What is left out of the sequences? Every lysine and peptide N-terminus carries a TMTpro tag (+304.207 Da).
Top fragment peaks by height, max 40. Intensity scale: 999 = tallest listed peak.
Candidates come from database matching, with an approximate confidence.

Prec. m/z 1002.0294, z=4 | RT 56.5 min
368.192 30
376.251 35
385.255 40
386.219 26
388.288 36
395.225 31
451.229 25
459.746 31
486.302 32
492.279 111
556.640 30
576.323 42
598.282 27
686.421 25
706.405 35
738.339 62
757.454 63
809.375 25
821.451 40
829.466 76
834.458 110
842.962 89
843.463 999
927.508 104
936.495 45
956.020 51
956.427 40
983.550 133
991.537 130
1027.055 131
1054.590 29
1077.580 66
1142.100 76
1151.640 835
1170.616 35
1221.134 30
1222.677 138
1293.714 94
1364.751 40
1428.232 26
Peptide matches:
1. AAGTTTESETKPAGAATEGTAEAAAPAPEATVTPIR: 99%
Formula: C158[13C]14H284N42[15N]4O62
Theoretical neutral mass: 4004.0835 Da
Intensity explained: 86%
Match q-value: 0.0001
Source protein: Transcriptional regulator (Bd3830, Q6MGU1)
Organism: Bdellovibrio bacteriovorus
Observed mass: 4004.088 Da
Residues the ladder does not order: A2-T5, T6-E7, S8-K11, P12-A13, A21-E22, P28-E29, T31-V32, P34-R36
Marked peaks:
| m/z | ion |
|---|---|
| 385.255 | y3 +PIR |
| 486.302 | y4 +T |
| 686.421 | y6 +TV |
| 757.454 | y7 +A |
| 983.550 | y9 +PE |
| 492.279 | y9^2+ |
| 1054.590 | y10 +A |
| 1151.640 | y11 +P |
| 576.323 | y11^2+ |
| 1222.677 | y12 +A |
| 1293.714 | y13 +A |
| 1364.751 | y14 +A |
| 376.251 | b1 +A |
| 706.405 | b5 |
| 936.495 | b7 +TE |
| 843.463 | b11^2+ |
| 927.508 | b13^2+ +PA |
| 956.020 | b14^2+ +G |
| 991.537 | b15^2+ +A |
| 1027.055 | b16^2+ +A |
| 1077.580 | b17^2+ +T |
| 1142.100 | b18^2+ +E |
| 1170.616 | b19^2+ +G |
| 1221.134 | b20^2+ +T |
| 834.458 | b11-H2O^2+ |
| 368.192 | int PAGAA |

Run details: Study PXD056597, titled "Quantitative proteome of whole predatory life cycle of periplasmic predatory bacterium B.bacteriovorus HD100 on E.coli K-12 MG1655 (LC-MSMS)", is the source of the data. In terms of species, the sample is from Bdellovibrio bacteriovorus HD100. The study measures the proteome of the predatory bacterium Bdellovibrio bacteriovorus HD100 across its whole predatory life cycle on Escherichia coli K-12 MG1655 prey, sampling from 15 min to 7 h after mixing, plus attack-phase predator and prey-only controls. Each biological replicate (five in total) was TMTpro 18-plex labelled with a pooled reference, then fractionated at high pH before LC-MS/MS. Sample conditions: strain: HD100 and K-12 MG1655; material: cell pellet; genotype: wild type; medium: Ca/HEPES buffer. Protein cleavage by trypsin. The data come from Orbitrap Fusion Lumos.